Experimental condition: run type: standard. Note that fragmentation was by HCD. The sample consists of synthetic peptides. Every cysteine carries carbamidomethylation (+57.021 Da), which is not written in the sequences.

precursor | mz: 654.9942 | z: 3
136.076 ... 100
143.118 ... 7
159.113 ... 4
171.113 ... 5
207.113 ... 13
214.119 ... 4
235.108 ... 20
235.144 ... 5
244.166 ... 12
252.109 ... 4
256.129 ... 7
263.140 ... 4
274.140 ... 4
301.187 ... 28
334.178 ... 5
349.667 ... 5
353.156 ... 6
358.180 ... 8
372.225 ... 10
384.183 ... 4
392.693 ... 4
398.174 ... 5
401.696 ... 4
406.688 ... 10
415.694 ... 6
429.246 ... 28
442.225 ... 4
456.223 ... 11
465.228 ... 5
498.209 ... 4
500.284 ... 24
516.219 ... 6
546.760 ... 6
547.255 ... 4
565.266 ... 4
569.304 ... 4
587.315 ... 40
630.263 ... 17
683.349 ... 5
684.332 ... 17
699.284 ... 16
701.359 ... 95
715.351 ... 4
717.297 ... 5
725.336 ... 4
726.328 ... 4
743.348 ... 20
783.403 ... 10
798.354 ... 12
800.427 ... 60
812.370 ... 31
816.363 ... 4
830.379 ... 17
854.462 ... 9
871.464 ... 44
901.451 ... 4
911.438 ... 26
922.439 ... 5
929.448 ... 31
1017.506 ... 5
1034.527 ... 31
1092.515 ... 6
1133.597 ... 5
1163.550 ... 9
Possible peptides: {"GGHTYNISVYAVNSAGAGPK": "99%"}
Modified residues: none; Chemical formula: C86H131N25O28; Explained intensity: 88%; Neutral mass: 1961.961 Da
Matched peaks: 244.166 [y2+], 301.187 [y3+], 372.225 [y4+], 429.246 [y5+], 500.284 [y6+], 587.315 [y7+], 701.359 [y8+], 800.427 [y9+], 871.464 [y10+], 1034.527 [y11+], 1133.597 [y12+], 252.109 [b3+], 353.156 [b4+], 516.219 [b5+], 630.263 [b6+], 743.348 [b7+], 830.379 [b8+], 415.694 [b8++], 929.448 [b9+], 465.228 [b9++], 1092.515 [b10+], 546.760 [b10++], 1163.550 [b11+], 569.304 [y7-H2O+], 683.349 [y8-H2O+], 684.332 [y8-NH3+], 783.403 [y9-NH3+], 1017.506 [y11-NH3+], 498.209 [b5-H2O+], 725.336 [b7-H2O+], 726.328 [b7-NH3+], 812.370 [b8-H2O+], 406.688 [b8-H2O++], 911.438 [b9-H2O+], 456.223 [b9-H2O++], 715.351 [a7+], 901.451 [a9+], 143.118 [internal-AV-CO], 171.113 [internal-AV], 207.113 [internal-YA-CO], 214.119 [internal-VN], 235.108 [internal-YA], 235.144 [internal-VY-CO], 263.140 [internal-VY], 334.178 [internal-VYA], 136.076 [imm Y]